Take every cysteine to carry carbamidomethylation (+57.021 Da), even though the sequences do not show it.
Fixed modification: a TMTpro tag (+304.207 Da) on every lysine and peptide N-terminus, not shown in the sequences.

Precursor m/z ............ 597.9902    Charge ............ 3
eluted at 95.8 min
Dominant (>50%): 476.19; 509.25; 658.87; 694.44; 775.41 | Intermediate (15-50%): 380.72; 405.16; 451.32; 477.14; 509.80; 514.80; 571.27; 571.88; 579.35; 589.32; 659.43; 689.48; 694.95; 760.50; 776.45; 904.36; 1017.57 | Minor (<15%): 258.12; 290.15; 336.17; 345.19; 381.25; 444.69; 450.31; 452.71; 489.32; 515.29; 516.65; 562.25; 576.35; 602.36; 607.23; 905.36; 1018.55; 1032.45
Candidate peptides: {"ALSLAQEWLADDR": "confident, 99%"}
Mods: only the fixed ones | Chemical formula: C73[13C]7H127N19[15N]2O25 | Monoisotopic mass: 1790.9488 Da | Share of listed intensity explained: 74% | Backbone bonds with an ion: 10 of 12 | Source protein: Malonyl CoA-acyl carrier protein transacylase (KY5_7338, A0A291QLG2) | Position in protein: 3016-3028
Fragment assignments: 290.15 [y2] | 405.16 [y3] | 476.19 [y4] | 589.32 [y5] | 775.41 [y6] | 904.36 [y7] | 452.71 [y7++] | 1032.45 [y8] | 516.65 [y8++] | 489.32 [b2] | 576.35 [b3] | 689.48 [b4] | 760.50 [b5] | 380.72 [b5++] | 1017.57 [b7] | 509.25 [b7++] | 602.36 [b8++] | 658.87 [b9++] | 694.44 [b10++] | 571.27 [y5-H2O] | 477.14 [y4 isotope] | 776.45 [y6 isotope] | 905.36 [y7 isotope] | 1018.55 [b7 isotope]

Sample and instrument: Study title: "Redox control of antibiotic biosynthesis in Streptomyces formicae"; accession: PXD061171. organism=Streptomyces formicae. Proteins were proteolysed with trypsin. Acquisition details: instrument Orbitrap Eclipse, fragmentation CID. Fragment m/z values are accurate only to about 0.5.